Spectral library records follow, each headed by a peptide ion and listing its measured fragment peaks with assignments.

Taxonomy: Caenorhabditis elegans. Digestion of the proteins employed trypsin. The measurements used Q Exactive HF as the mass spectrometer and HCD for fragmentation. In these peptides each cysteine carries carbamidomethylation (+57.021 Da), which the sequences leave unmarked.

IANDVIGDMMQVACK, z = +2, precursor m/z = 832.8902
129.10	15	y1-H2O
136.08	60	?
147.11	23	y1
155.08	8	?
157.13	22	a2
183.11	8	?
185.13	46	b2
217.14	26	?
230.08	38	int ND
245.13	15	?
299.17	23	b3
301.12	45	int AND
307.14	24	y2
329.15	47	int NDV
355.16	13	?
372.19	21	?
374.24	7	?
378.18	34	y3
383.16	20	?
400.18	39	int ANDV
414.20	60	b4
468.25	17	?
473.31	7	?
477.25	29	y4
479.26	35	?
485.20	7	?
485.27	28	?
496.24	13	b5-NH3
513.27	20	b5
588.28	8	y5-NH3
605.31	8	y5
732.39	19	?
860.44	16	?
867.39	20	y7
957.50	100	?
982.41	7	y8
1039.43	93	y9
1152.52	96	y10
1187.59	14	?
1251.59	8	y11
Estimated confidence: very strong

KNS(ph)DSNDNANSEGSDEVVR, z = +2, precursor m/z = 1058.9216
175.12	23	y1
225.14	7	b2-H2O
229.01	7	?
229.04	11	?
243.14	20	b2
245.97	6	?
312.17	7	b3-H3PO4
373.26	6	y3
427.19	9	b4-H3PO4
502.30	26	y4
761.38	28	y7
841.26	7	b7
946.41	9	?
977.45	12	y9
1000.93	34	?
1009.95	100	parent-H3PO4²⁺
1018.92	9	?
1050.41	27	parent-NH3²⁺
1091.50	23	y10
1162.55	9	y11
1276.58	12	y12
1592.68	9	y15
1593.70	9	?
1707.69	8	y16
1777.70	9	?
1891.74	8	?
Estimated confidence: strong